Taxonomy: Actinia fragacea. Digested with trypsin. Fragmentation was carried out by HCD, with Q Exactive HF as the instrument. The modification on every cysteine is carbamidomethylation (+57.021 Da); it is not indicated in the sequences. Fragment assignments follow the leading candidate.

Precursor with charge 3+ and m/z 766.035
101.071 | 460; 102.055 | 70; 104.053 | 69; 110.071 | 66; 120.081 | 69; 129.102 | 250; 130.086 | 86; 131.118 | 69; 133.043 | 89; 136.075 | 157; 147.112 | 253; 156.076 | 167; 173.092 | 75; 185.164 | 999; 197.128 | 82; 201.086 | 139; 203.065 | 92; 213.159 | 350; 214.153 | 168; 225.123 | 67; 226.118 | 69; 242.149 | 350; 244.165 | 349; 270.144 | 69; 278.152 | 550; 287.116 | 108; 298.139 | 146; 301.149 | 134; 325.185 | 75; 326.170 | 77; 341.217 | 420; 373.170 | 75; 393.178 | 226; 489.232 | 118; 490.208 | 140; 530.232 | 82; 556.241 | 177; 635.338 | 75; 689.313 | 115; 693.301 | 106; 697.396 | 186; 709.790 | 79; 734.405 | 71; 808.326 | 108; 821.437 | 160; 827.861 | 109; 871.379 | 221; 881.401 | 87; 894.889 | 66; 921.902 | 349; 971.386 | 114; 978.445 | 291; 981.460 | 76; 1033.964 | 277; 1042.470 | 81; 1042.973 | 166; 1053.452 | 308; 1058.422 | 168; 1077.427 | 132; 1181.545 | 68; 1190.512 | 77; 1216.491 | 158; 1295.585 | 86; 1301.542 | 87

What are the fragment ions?
147.112: y1 | 278.152: y2 | 393.178: y3 | 556.241: y4 | 881.401: y7 | 1053.452: y9 | 1181.545: y10 | 1295.585: y11 | 827.861: y14++ | 871.379: y15++ | 921.902: y16++ | 978.445: y17++ | 1042.470: y18++ | 213.159: b2 | 341.217: b3 | 129.102: y1-H2O | 130.086: y1-NH3 | 490.208: y8-NH3++ | 1033.964: y18-NH3++ | 185.164: a2 | 214.153: internal-LQ-CO | 242.149: internal-LQ | 301.149: internal-KGD | 326.170: internal-DPL | 489.232: internal-DPLY | 101.071: immonium Q | 102.055: immonium E | 104.053: immonium M | 136.075: immonium Y | 1042.973: y18++ isotope

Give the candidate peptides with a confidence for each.
VLQLTSTEENKGDDPLYDMK 99%
Likely co-fragmented peptide: AEINCVDNEDGTCSVDYLPK, charge 3, m/z 767.00; its peaks: 201.086: b2 | 244.165: y2 | 635.338: y5 | 734.405: y6 | 821.437: y7 | 981.460: y8